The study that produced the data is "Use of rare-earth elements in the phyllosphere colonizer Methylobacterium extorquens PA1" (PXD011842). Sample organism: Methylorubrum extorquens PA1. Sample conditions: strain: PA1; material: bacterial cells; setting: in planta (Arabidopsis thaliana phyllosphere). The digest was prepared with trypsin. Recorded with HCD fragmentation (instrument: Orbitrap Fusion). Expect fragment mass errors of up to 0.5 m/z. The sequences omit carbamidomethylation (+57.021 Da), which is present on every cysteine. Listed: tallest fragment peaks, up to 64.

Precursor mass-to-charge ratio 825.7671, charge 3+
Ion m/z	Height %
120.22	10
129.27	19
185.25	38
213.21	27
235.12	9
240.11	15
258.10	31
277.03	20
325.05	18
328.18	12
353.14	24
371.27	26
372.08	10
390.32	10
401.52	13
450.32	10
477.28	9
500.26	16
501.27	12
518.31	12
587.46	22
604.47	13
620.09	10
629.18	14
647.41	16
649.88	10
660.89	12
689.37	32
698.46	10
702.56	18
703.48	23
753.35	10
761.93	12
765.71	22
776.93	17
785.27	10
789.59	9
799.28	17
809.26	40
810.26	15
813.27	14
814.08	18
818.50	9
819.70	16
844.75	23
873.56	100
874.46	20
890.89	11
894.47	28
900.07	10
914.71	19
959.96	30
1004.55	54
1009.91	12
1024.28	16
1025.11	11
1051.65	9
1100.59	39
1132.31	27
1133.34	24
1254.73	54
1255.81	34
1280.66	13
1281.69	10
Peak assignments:
- y12, 1254.73
- y15²⁺, 809.26
- y10, 1100.59
- a2, 185.25
- y12 iso1, 1255.81
- b6, 689.37
- y18²⁺, 959.96
- b2, 213.21
- y21²⁺, 1132.31
- y16²⁺, 844.75
- y14²⁺, 765.71
- y5, 587.46
- y8, 914.71
- y6, 702.56
- y19²⁺, 1024.28
- y7²⁺, 401.52
Leading candidate: LVSEEMVASM[Oxidation]KPGSVLVDLAVER
ID confidence: very strong, 98%
Mods: oxidation on M10
Chemical formula: C106H183N27O36S2
Error: +1.4 ppm
Intensity explained: 36%
Observed mass: 2474.279 Da
Residues whose order the peaks leave open: L1-V2, S3-E4, M10-K11, P12-G13, S14-V15, L19-R23